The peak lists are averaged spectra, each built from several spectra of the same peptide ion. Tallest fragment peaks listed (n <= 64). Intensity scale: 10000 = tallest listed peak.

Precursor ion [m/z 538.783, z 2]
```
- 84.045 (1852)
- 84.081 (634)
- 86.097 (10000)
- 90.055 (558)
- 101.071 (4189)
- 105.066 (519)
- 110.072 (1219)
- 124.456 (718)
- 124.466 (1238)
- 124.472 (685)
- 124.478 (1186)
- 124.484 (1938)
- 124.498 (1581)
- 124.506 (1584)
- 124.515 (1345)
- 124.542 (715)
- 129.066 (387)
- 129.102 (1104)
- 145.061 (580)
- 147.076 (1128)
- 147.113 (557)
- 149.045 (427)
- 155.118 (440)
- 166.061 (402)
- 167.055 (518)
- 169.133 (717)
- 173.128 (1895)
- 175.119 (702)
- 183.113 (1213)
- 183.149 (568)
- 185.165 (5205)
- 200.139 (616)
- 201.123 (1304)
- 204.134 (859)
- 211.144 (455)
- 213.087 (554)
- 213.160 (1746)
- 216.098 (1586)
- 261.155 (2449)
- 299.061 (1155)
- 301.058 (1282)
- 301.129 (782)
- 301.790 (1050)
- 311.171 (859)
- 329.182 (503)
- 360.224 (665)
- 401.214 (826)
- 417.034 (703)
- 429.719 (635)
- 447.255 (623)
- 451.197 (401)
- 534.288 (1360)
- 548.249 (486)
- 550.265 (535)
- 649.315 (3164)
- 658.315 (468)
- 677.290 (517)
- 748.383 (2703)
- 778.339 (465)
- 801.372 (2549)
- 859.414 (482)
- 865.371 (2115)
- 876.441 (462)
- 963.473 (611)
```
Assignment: LSQVDSSVGGK
Certainty: near certain, 99%
PTMs: none | Chemical formula: C44H77N13O18 | Theoretical neutral mass: 1075.5510 Da | Species: Escherichia coli | Residues whose order the peaks leave open: none
Peak assignments:
86.097  immonium L/I
101.071  immonium Q
649.315  y7
748.383  y8
261.155  y3
173.128  a2
84.045  immonium Q-NH3
534.288  y6
201.123  b2
183.113  b2-H2O
129.102  y1-H2O
204.134  y2
311.171  b3-H2O
360.224  y4
429.719  y9-H2O++
84.081  immonium K-NH3
447.255  y5
963.473  y10
147.113  y1
329.182  b3
859.414  y9-NH3
876.441  y9

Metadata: The sample was obtained from Escherichia coli. Frag. method: HCD.